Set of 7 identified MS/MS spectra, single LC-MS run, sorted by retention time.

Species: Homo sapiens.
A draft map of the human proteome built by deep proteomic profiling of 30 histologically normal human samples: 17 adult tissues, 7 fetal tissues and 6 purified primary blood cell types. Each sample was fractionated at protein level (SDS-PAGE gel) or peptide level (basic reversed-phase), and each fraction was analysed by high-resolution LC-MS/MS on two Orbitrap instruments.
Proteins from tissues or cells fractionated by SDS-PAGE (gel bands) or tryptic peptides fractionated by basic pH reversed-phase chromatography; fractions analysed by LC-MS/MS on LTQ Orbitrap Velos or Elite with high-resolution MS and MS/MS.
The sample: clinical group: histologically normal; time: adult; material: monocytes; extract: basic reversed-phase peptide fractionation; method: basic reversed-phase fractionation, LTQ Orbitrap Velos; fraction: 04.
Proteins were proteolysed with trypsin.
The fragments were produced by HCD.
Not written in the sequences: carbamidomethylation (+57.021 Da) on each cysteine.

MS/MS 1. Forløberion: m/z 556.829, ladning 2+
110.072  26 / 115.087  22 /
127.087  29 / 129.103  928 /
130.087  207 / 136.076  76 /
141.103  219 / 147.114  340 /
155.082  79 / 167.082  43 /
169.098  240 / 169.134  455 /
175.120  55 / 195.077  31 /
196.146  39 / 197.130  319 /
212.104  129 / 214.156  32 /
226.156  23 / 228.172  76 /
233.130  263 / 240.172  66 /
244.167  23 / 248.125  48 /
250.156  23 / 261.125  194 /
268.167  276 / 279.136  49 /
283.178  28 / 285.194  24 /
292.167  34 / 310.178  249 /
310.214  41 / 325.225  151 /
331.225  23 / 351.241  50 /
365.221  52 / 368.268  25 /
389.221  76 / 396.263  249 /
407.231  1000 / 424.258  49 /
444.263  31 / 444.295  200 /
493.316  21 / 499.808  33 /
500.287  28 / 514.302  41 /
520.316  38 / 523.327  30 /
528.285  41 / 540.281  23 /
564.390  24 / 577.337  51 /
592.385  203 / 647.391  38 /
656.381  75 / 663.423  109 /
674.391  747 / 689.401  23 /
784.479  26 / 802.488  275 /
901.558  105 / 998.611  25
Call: (carb)-APVKPGIPYK (0.99)
Modifications: carbamylation on the N-terminus | Molecular formula: C53H85N13O13
Labelled peaks:
- y3, 407.23
- y1-H2O, 129.10
- y6, 674.39
- y1, 147.11
- PGI internal, 268.17
- y7, 802.49
- y2, 310.18
- KPGI internal, 396.26
- y1-NH3, 130.09
- PVKPGI internal, 592.39
- PVK internal, 325.23
- b2, 212.10
- y8, 901.56
- Imm-Y, 136.08
- y3-H2O, 389.22
- PGIP internal, 365.22
- y5, 577.34
- PGIPY internal, 528.29
- y4, 520.32
- y2-H2O, 292.17
- y9^2, 499.81
- a3, 283.18
- y9, 998.61
- b7-NH3, 689.40

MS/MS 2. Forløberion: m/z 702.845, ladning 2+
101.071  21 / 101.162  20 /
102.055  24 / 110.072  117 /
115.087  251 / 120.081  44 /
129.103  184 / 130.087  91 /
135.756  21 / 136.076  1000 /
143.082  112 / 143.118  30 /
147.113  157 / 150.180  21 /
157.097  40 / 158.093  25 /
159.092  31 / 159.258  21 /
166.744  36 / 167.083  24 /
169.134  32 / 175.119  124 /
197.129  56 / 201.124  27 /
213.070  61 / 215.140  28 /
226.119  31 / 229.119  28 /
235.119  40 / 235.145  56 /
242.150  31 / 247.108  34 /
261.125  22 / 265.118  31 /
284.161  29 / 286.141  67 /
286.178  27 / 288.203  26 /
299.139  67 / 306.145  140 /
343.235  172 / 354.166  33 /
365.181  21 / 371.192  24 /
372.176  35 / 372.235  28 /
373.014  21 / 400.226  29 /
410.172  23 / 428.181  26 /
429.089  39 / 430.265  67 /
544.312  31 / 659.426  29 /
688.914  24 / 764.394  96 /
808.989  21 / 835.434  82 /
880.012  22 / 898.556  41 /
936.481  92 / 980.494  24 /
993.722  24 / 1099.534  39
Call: (carb)-VYYTAGYNSPVK (0.99)
Modifications: carbamylation on the N-terminus | Molecular formula: C65H93N15O20
Labelled peaks:
- Imm-Y, 136.08
- a1, 115.09
- y1-H2O, 129.10
- y3, 343.24
- y1, 147.11
- b2, 306.15
- b1, 143.08
- y7, 764.39
- y9, 936.48
- y1-NH3, 130.09
- y8, 835.43
- y4, 430.27
- PV internal, 197.13
- y10, 1099.53
- YT-H2O internal, 247.11
- PV-CO internal, 169.13
- y5, 544.31
- YT internal, 265.12
- SPV internal, 284.16
- YYT internal, 428.18
- YYT-H2O internal, 410.17

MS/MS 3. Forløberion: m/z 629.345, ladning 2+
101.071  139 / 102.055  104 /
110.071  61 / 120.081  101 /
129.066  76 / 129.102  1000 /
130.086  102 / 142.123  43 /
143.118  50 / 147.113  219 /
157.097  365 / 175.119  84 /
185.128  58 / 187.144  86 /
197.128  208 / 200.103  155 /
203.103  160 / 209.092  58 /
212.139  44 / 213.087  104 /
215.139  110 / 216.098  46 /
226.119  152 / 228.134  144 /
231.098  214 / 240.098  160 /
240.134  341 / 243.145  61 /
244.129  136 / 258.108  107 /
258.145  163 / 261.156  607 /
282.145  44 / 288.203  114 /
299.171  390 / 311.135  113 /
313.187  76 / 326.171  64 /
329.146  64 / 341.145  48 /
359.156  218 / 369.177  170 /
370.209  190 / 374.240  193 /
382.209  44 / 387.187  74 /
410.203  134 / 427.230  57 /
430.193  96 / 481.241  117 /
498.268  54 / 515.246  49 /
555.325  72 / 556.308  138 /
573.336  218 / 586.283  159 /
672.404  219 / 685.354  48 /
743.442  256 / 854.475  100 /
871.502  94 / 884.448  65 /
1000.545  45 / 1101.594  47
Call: (carb)-LTEQAVQAINK (0.99)
Modifications: carbamylation on the N-terminus | Molecular formula: C53H92N16O19
Labelled peaks:
- a1, 129.10
- y2, 261.16
- QAV internal, 299.17
- b1, 157.10
- b2-H2O, 240.13
- y7, 743.44
- y1, 147.11
- y6, 672.40
- y5, 573.34
- TEQ internal, 359.16
- TE internal, 231.10
- y3, 374.24
- AVQA internal, 370.21
- b3-H2O, 369.18
- b2, 258.15
- TE-CO internal, 203.10
- EQ-H2O internal, 240.10
- b5, 586.28
- QA internal, 200.10
- VQ internal, 228.13
- Imm-Q, 101.07
- y5-NH3, 556.31
- y2-NH3, 244.13
- EQA-H2O internal, 311.14
- EQ internal, 258.11
- TE-H2O internal, 213.09
- Imm-E, 102.06
- y1-NH3, 130.09
- y8-NH3, 854.48
- TEQA internal, 430.19
- y8, 871.50
- QAI internal, 313.19
- b3, 387.19
- b8, 884.45
- EQA internal, 329.15
- y2-H2O, 243.15
- AI internal, 185.13
- QAVQ internal, 427.23
- b4, 515.25
- b6, 685.35
- TEQ-H2O internal, 341.15
- y10, 1101.59
- y9, 1000.55

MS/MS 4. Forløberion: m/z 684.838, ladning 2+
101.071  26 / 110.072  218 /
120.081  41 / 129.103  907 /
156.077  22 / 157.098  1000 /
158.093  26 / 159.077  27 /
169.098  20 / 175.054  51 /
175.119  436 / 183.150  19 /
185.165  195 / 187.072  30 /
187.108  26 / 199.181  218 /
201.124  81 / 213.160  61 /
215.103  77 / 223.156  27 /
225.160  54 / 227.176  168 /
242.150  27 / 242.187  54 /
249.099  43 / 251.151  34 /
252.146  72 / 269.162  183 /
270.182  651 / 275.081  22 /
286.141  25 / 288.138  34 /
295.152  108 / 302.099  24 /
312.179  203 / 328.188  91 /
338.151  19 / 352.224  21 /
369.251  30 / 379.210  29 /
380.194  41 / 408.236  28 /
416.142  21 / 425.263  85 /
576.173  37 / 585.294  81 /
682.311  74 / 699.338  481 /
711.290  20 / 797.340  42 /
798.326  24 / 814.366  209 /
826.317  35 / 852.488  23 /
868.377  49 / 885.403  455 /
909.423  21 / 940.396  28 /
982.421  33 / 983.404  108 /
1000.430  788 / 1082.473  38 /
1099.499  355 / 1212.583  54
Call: (carb)-LLVDADNCLHR (0.99)
Modifications: carbamylation on the N-terminus | Molecular formula: C56H93N19O19S
Labelled peaks:
- b1, 157.10
- a1, 129.10
- y8, 1000.43
- b2, 270.18
- y5, 699.34
- y7, 885.40
- y1, 175.12
- y9, 1099.50
- Imm-H, 110.07
- y6, 814.37
- y2, 312.18
- LV-CO internal, 185.17
- y2-NH3, 295.15
- y8-NH3, 983.40
- LVD internal, 328.19
- y3, 425.26
- y4, 585.29
- VD internal, 215.10
- y5-NH3, 682.31
- LV internal, 213.16
- a2, 242.19
- y10, 1212.58
- y7-NH3, 868.38
- y6-NH3, 797.34
- y9-NH3, 1082.47
- LH internal, 251.15
- y8-H2O, 982.42
- DA internal, 187.07
- b3, 369.25
- y3-NH3, 408.24
- LH-CO internal, 223.16
- DA-CO internal, 159.08
- y1-NH3, 158.09
- VD-CO internal, 187.11
- VDA internal, 286.14
- DAD internal, 302.10
- NC internal, 275.08
- DADN internal, 416.14

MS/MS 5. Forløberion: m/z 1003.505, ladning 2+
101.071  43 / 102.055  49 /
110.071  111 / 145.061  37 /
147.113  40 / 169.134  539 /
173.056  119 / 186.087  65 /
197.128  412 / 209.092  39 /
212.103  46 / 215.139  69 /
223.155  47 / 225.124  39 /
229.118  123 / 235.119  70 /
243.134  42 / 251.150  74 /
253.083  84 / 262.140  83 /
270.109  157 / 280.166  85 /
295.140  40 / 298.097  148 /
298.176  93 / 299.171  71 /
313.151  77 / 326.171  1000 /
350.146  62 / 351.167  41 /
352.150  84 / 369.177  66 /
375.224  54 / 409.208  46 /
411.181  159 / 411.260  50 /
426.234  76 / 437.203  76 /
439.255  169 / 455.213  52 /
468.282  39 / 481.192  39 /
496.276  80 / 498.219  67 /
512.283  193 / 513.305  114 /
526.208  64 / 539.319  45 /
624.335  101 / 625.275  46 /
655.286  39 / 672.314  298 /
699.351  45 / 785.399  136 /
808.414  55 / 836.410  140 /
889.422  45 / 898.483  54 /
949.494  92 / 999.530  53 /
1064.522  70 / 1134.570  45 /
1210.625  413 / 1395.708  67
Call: (carb)-EPVELGQPNTLICHIDK (0.99)
Modifications: carbamylation on the N-terminus | Molecular formula: C86H140N24O29S
Labelled peaks:
- PVE internal, 326.17
- y10, 1210.63
- y5, 672.31
- y4, 512.28
- PVEL internal, 439.26
- ICH internal, 411.18
- b2, 270.11
- y6, 785.40
- b1, 173.06
- Imm-H, 110.07
- PVELGQ internal, 624.34
- y2, 262.14
- PVELG internal, 496.28
- PNT internal, 313.15
- PNTL internal, 426.23
- LGQ internal, 299.17
- b4, 498.22
- y12, 1395.71
- b3, 369.18
- CHID internal, 526.21
- y3, 375.22
- y7, 898.48
- y8, 999.53
- Imm-E, 102.06
- PNTLIC internal, 699.35
- PNTLI internal, 539.32
- Imm-Q, 101.07
- b3-H2O, 351.17
- PNT-H2O internal, 295.14
- y1, 147.11
- y5-NH3, 655.29
- a1, 145.06

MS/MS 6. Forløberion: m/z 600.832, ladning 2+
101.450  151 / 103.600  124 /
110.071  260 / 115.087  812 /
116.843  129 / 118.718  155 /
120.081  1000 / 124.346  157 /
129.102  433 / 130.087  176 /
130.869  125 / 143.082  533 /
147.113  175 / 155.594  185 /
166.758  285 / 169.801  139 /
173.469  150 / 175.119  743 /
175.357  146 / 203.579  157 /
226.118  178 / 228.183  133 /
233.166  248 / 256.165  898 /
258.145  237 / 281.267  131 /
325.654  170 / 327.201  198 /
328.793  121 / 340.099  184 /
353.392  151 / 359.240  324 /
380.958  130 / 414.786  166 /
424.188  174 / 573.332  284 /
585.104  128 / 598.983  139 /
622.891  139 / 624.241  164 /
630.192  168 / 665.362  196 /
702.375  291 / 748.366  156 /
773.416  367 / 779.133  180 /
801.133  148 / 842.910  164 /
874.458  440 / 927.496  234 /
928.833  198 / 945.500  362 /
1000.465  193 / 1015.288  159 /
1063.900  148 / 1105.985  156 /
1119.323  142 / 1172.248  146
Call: (carb)-VLATAEVDLAR (0.99)
Modifications: carbamylation on the N-terminus | Molecular formula: C51H89N15O18
Labelled peaks:
- b2, 256.17
- a1, 115.09
- y1, 175.12
- b1, 143.08
- y8, 874.46
- y7, 773.42
- y9, 945.50
- y3, 359.24
- y6, 702.38
- y5, 573.33
- y9-H2O, 927.50
- b3, 327.20

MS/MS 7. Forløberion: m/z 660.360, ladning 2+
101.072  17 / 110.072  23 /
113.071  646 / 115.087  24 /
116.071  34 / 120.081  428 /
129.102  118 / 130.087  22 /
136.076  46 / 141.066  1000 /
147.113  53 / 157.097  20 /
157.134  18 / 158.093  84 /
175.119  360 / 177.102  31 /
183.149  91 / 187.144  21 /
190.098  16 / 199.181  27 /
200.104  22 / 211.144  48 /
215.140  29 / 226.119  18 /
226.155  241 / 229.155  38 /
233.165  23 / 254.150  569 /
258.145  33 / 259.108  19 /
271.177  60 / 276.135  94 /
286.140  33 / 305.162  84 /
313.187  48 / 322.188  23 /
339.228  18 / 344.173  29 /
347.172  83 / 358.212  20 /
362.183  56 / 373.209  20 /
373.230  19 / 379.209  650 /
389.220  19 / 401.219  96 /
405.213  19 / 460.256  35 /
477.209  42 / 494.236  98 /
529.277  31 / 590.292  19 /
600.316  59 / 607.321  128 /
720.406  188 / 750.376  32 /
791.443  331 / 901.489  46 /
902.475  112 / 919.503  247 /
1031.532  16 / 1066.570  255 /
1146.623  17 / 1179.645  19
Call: (carb)-PLFQALIDGFR (0.99)
Modifications: carbamylation on the N-terminus | Molecular formula: C62H94N16O16
Labelled peaks:
- b1, 141.07
- y3, 379.21
- a1, 113.07
- b2, 254.15
- Imm-F, 120.08
- y1, 175.12
- y7, 791.44
- y9, 1066.57
- y8, 919.50
- a2, 226.16
- y6, 720.41
- y5, 607.32
- y8-NH3, 902.48
- y4, 494.24
- b3, 401.22
- FQ internal, 276.14
- y1-NH3, 158.09
- y2-NH3, 305.16
- FQA internal, 347.17
- b5, 600.32
- y3-NH3, 362.18
- QAL internal, 313.19
- y8-H2O, 901.49
- y4-NH3, 477.21
- y8^2, 460.26
- IDG internal, 286.14
- b4, 529.28
- y2, 322.19
- QA internal, 200.10
- LFQ internal, 389.22
- y5-NH3, 590.29
- y10, 1179.65
- Imm-Q, 101.07